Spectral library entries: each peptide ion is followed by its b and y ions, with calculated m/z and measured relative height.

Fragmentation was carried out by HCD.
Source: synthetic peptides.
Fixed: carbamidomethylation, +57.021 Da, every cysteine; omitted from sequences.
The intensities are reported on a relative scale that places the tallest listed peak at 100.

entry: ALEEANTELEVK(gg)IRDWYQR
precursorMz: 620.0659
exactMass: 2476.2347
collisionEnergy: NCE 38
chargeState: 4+
mz: [175.119, 185.128, 303.178, 443.214, 462.228, 466.241, 518.770, 639.839, 652.320, 689.373, 753.894, 767.347, 810.436, 874.958, 925.481, 982.503, 1018.021, 1082.543]
rel: [38, 30, 5, 6, 6, 6, 11, 20, 45, 59, 73, 11, 100, 42, 34, 21, 19, 6]
assignment: ["y1", "b2", "y2", "b4", "y6 2+", "y3", "y7 2+", "y8 2+", "y4", "y9 2+", "y10 2+", "y5", "y11 2+", "y12 2+", "y13 2+", "y14 2+", "y15 2+", "y16 2+"]

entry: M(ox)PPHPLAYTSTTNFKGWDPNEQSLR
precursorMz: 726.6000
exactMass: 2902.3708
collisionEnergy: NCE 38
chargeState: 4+
mz: [175.119, 245.095, 288.203, 345.176, 375.235, 380.694, 422.220, 479.207, 503.294, 632.336, 665.331, 689.344, 746.379, 760.381, 787.869, 843.432, 880.427, 923.444, 958.459, 1144.538, 1201.560, 1329.655]
rel: [34, 4, 3, 6, 17, 7, 6, 18, 19, 17, 7, 4, 12, 17, 3, 100, 4, 8, 9, 7, 24, 4]
assignment: ["y1", "b2", "y2", "b6 2+", "y3", "b7 2+", "y7 2+", "b4", "y4", "y5", "y11 2+", "b6", "y6", "b7", "b14 2+", "y7", "b16 2+", "b8", "y8", "y9", "y10", "y11"]

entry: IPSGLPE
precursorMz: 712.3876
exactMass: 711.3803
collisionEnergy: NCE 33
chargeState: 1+
mz: [211.144, 245.113, 298.176, 355.198, 358.197, 468.282, 565.334, 599.304]
rel: [9, 69, 4, 100, 3, 51, 1, 12]
assignment: ["b2", "y2", "b3", "b4", "y3", "b5", "b6", "y6"]

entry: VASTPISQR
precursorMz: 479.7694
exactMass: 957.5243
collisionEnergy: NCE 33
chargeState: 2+
mz: [171.113, 175.119, 258.145, 300.677, 351.201, 359.193, 390.210, 503.294, 600.346, 701.394, 788.426, 859.463]
rel: [19, 4, 5, 14, 1, 1, 7, 5, 100, 6, 27, 10]
assignment: ["b2", "y1", "b3", "y5 2+", "y6 2+", "b4", "y3", "y4", "y5", "y6", "y7", "y8"]

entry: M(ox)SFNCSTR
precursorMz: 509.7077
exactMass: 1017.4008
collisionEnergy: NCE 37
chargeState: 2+
mz: [175.119, 235.075, 262.118, 276.167, 363.199, 382.143, 523.229, 637.272, 784.341, 871.373]
rel: [33, 27, 5, 20, 34, 8, 71, 100, 70, 49]
assignment: ["y1", "b2", "y4 2+", "y2", "y3", "b3", "y4", "y5", "y6", "y7"]

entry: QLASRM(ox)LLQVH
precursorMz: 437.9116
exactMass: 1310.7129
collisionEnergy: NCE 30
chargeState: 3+
mz: [156.077, 242.150, 248.648, 255.145, 383.204, 408.723, 456.758, 465.266, 496.288, 500.274, 535.792, 592.334, 609.372, 816.440, 912.508]
rel: [100, 7, 1, 21, 9, 2, 6, 1, 13, 21, 33, 5, 3, 7, 3]
assignment: ["y1", "b2", "y4 2+", "y2", "y3", "b7 2+", "y7 2+", "b8 2+", "y4", "y8 2+", "y9 2+", "y10 2+", "y5", "b7", "y7"]

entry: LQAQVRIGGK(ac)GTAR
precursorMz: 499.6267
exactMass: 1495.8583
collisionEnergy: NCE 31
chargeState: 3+
mz: [175.119, 242.150, 313.187, 404.225, 479.283, 528.817, 592.847, 628.365, 688.374, 692.394, 801.458]
rel: [1, 9, 1, 2, 6, 8, 12, 100, 2, 20, 2]
assignment: ["y1", "b2", "b3", "y4", "y9 2+", "y10 2+", "y11 2+", "y12 2+", "y7", "y13 2+", "y8"]

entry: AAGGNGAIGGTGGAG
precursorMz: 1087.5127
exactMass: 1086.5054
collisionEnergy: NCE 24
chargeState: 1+
mz: [371.167, 428.189, 476.210, 499.226, 589.294, 612.310, 660.331, 669.331, 717.353, 726.353, 827.401, 831.396, 884.422, 888.417, 941.444, 945.438, 1012.481]
rel: [4, 7, 41, 25, 78, 100, 17, 29, 31, 18, 41, 7, 15, 11, 23, 51, 64]
assignment: ["b5", "b6", "y7", "b7", "y8", "b8", "y9", "b9", "y10", "b10", "b11", "y11", "b12", "y12", "b13", "y13", "b14"]